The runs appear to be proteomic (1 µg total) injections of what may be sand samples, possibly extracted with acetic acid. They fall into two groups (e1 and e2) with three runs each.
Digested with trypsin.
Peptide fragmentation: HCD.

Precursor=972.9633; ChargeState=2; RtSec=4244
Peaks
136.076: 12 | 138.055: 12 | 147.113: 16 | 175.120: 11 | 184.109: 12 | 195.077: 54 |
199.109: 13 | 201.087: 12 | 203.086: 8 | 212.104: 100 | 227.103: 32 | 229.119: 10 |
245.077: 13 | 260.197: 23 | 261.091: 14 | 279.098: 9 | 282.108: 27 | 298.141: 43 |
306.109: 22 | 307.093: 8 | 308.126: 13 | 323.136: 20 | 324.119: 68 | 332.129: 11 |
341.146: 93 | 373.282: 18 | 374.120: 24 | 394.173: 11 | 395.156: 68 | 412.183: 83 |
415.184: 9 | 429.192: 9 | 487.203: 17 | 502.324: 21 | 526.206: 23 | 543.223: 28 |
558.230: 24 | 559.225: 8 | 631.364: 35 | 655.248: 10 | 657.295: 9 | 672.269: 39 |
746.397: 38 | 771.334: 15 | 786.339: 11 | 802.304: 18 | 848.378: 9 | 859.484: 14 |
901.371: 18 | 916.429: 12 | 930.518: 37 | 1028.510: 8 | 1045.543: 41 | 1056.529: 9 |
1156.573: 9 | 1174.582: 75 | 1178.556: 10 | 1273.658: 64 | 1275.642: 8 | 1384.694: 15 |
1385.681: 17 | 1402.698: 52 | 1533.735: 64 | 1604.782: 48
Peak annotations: 147.113 y1 +K | 260.197 y2 +L | 373.282 y3 +I | 502.324 y4 +E | 631.364 y5 +E | 746.397 y6 +D | 859.484 y7 +I | 930.518 y8 +A | 1045.543 y9 +D | 1174.582 y10 +E | 1273.658 y11 +V | 1402.698 y12 +E | 1533.735 y13 +M | 1604.782 y14 +A | 212.104 b2 +NP | 341.146 b3 +E | 412.183 b4 +A | 543.223 b5 +M | 672.269 b6 +E | 771.334 b7 +V | 1028.510 y9-NH3 | 1156.573 y10-H2O | 1384.694 y12-H2O | 1385.681 y12-NH3 | 195.077 b2-NH3 | 323.136 b3-H2O | 324.119 b3-NH3 | 394.173 b4-H2O | 395.156 b4-NH3 | 655.248 b6-NH3 | 184.109 a2 | 199.109 PE-CO internal | 201.087 EA internal | 203.086 AM internal | 227.103 PE internal | 229.119 EV internal | 245.077 ED internal | 261.091 ME internal | 298.141 PEA internal | 332.129 EAM internal | 374.120 DEE internal | 415.184 VEDA internal | 487.203 IDEE internal | 657.295 PEAMEV internal
Top candidate: NPEAMEVEDAIDEEILK
Probability: 99%
Close rivals: none found
Elemental formula: C82H133N19O33S
Calculated mass: 1943.9034 Da
Share of listed intensity explained: 84%
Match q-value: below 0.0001
Precursor neutral mass: 1943.912 Da